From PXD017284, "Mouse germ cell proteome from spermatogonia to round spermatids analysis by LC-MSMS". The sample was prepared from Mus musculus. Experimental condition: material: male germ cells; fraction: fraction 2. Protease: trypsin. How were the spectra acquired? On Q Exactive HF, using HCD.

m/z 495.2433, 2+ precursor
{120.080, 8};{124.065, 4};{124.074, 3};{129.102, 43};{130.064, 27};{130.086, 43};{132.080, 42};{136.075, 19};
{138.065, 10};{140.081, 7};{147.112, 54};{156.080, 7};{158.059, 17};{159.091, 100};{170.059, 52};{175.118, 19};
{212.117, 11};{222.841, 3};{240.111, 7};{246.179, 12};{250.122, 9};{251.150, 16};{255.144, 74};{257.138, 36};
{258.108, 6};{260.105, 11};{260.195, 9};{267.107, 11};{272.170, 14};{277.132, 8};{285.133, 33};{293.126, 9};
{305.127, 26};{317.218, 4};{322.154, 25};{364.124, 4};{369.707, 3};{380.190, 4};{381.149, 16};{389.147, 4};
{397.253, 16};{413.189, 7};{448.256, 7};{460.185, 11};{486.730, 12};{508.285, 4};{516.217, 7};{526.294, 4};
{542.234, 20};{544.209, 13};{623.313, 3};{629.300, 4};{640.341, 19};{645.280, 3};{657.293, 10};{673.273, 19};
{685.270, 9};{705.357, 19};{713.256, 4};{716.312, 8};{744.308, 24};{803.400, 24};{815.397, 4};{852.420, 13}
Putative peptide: HFGAEMAVK
Certainty: almost certain, 99%
Other possibilities: none
Matched intensity: 35%
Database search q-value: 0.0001
Organism: Mus musculus
Annotation:
120.080  imm(F)
129.102  y(1)-18
130.086  y(1)-17
147.112  y(1)
246.179  y(2)
257.138  a(2)
258.108  GAE internal
285.133  b(2)
317.218  y(3)
389.147  GAEM internal
413.189  b(4)
448.256  y(4)
486.730  p-17^2+
542.234  b(5)
645.280  a(6)
673.273  b(6)
705.357  y(7)
716.312  a(7)
744.308  b(7)
852.420  y(8)